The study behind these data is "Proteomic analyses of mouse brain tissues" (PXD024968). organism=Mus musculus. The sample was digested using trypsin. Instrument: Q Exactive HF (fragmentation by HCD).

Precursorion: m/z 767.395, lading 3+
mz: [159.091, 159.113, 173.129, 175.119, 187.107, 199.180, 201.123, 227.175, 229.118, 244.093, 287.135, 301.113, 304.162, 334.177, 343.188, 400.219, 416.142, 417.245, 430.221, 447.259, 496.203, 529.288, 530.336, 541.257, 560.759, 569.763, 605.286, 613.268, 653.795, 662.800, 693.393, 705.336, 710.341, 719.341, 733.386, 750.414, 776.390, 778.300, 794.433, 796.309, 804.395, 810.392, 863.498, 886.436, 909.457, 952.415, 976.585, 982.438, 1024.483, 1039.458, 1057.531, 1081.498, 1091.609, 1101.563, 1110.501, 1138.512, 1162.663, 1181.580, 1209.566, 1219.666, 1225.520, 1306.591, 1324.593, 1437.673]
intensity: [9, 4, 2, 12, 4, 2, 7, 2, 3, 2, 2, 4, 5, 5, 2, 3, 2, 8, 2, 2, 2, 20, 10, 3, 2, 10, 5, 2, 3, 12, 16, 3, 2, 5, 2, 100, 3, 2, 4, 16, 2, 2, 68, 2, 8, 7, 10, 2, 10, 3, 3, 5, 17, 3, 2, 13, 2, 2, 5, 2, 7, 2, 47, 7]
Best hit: VSWRPPADDGGADILGYILER, very strong
Modified residues: none
Elemental formula: C103H158N28O32
Share of listed intensity explained: 84%
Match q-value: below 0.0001
From protein: Titin (Ttn, A2ASS6)
Protein's organism: Mus musculus
Observed mass: 2299.163 Da
What each peak is:
imm(W) 159.091
a2 159.113
y1 175.119
b2 187.107
int. IL-CO 199.180
int. DI-CO 201.123
int. IL 227.175
int. DI 229.118
int. GAD 244.093
y2-NH3 287.135
int. DGGA 301.113
y2 304.162
int. LGY 334.177
int. WR 343.188
y3-NH3 400.219
y3 417.245
int. SWR 430.221
int. ILGY 447.259
int. PPADD 496.203
b4 529.288
b10^2 541.257
b11-H2O^2 560.759
b11^2 569.763
b12^2 605.286
b13-H2O^2 653.795
b13^2 662.800
y5 693.393
b14-H2O^2 710.341
b14^2 719.341
y6-NH3 733.386
y6 750.414
b7 794.433
b16^2 804.395
y7 863.498
b8 909.457
y8 976.585
b9 1024.483
y19^2 1057.531
b10 1081.498
y9 1091.609
b12 1209.566
y11 1219.666
b13-H2O 1306.591
b13 1324.593
b14 1437.673